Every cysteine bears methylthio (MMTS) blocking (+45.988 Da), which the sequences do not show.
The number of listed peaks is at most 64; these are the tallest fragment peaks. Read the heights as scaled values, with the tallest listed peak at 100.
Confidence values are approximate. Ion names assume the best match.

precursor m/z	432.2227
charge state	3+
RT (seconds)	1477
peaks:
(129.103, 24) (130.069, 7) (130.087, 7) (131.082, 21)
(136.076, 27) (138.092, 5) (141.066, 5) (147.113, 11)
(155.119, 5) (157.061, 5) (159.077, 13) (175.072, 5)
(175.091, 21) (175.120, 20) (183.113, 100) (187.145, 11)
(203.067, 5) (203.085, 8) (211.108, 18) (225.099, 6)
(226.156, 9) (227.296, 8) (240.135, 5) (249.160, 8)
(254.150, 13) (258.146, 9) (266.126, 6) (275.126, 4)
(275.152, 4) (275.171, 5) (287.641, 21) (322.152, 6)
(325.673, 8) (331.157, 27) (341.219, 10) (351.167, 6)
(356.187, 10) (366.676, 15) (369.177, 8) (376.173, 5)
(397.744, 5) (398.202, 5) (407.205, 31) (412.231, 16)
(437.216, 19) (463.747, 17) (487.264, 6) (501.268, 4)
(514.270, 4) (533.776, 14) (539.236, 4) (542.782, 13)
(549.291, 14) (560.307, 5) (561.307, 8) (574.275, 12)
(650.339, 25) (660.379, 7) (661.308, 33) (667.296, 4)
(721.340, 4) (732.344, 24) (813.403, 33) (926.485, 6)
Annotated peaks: 147.11 y1, 275.17 y2, 138.09 y2^2, 412.23 y3, 549.29 y4, 275.15 y4^2, 650.34 y5, 325.67 y5^2, 813.40 y6, 407.21 y6^2, 926.49 y7, 463.75 y7^2, 514.27 y8^2, 542.78 y9^2, 211.11 b2, 369.18 b4, 129.10 y1-H2O, 130.09 y1-NH3, 258.15 y2-NH3, 398.20 y6-H2O^2, 533.78 y9-H2O^2, 351.17 b4-H2O, 183.11 a2, 240.14 a3, 131.08 int. GT-CO, 141.07 int. GT-H2O, 159.08 int. GT, 266.13 int. HQ, 275.13 int. HH, 376.17 int. THH, 539.24 int. YTHH, 136.08 imm. Y
Best candidate: [Glu->pyro-Glu]-EVGTIYTHHQK
Certainty: likely

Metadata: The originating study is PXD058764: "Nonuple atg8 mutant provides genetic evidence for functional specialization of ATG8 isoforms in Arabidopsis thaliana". Sample origin: Arabidopsis thaliana. The sample: strain: Col-0; material: seedlings, 7-day-old; extract: streptavidin pull-down of biotinylated proteins, on-bead trypsin digest. Digestion was done with trypsin. Which instrument and fragmentation? Orbitrap Exploris 480 and HCD.